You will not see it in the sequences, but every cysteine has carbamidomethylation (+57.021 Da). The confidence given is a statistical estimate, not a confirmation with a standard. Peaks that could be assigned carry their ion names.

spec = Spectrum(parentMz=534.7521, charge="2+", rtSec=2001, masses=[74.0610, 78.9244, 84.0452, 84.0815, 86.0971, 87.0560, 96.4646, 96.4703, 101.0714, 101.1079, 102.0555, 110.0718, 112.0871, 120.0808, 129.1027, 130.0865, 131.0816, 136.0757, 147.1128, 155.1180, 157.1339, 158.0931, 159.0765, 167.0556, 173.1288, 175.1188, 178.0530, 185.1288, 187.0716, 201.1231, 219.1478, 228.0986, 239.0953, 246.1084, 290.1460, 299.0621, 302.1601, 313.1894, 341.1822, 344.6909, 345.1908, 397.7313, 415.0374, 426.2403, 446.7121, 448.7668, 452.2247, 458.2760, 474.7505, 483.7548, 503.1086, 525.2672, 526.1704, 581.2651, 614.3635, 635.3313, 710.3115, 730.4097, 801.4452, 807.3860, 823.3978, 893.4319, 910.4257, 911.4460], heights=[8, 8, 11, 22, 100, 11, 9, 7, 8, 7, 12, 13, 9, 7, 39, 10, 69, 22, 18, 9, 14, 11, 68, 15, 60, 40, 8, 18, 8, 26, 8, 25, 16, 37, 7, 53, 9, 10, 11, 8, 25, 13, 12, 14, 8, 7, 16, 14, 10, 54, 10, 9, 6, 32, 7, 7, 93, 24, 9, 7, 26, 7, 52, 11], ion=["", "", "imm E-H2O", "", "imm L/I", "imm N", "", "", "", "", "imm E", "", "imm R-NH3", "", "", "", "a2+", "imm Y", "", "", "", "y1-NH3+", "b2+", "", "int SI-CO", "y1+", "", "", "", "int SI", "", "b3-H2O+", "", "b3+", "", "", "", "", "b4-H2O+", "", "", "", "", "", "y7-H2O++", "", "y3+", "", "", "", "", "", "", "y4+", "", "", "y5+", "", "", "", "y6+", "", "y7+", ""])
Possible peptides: {"SASIEEYNR": 0.99}
Molecular formula: C44H69N13O18
Monoisotopic mass: 1067.4884 Da
Error: +1.2 ppm
Cleavages seen: 6 of 8
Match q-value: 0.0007
Observed mass: 1067.490 Da

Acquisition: The study's record names Caenorhabditis briggsae and Pristionchus pacificus. Peptides were produced with trypsin as the protease. Which instrument and fragmentation? Q Exactive Plus and HCD.